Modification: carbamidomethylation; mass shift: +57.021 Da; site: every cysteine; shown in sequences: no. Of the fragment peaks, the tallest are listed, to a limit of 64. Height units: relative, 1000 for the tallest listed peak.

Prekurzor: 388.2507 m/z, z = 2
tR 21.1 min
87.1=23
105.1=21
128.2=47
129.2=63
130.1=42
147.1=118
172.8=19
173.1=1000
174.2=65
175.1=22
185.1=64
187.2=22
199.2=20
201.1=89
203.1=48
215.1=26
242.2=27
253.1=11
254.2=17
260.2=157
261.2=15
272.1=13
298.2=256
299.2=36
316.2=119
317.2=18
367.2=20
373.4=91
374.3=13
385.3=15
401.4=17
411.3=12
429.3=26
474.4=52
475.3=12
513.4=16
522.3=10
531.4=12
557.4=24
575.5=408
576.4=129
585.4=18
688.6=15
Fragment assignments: 147.1 y_1+ +K; 260.2 y_2+ +L; 373.4 y_3+ +L; 474.4 y_4+ +T; 575.5 y_5+ +T; 201.1 b_2+ +SI; 129.2 y_1-H2O+; 242.2 y_2-H2O+; 557.4 y_5-H2O+; 173.1 a_2+; 374.3 y_3+ iso1; 475.3 y_4+ iso1; 576.4 y_5+ iso1
Leading candidate: SITTLLK
ID confidence: 99%
Lower-ranked matches: none
Modifications: none; Formula: C35H66N8O11; Calculated mass: 774.4851 Da; Explained intensity: 67%; Bonds covered: 5 of 6; Protein: A-type ATP synthase subunit A (atpA, A9A2R0); Organism: Nitrosopumilus maritimus

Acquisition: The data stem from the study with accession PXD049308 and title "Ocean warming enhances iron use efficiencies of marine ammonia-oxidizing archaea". In terms of species, the sample is from Nitrosopumilus maritimus SCM1. The study asks how growth temperature and iron availability interact to shape iron requirements and iron use efficiency in the marine ammonia-oxidizing archaeon Nitrosopumilus maritimus SCM1. Cultures were grown at 23, 27 and 32 °C under low-iron (250 nM) and high-iron (1.25 µM) conditions, and whole-cell proteomes were compared. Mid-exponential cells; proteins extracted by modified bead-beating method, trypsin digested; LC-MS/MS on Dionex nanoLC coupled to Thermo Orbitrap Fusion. Recorded for this sample: strain: SCM1; material: whole cells; medium: trace metal clean medium with 1 mM ammonia. The protein sample was treated with trypsin for digestion. Measurements were performed with Orbitrap Fusion as the instrument. Fragment m/z values are accurate only to about 0.5.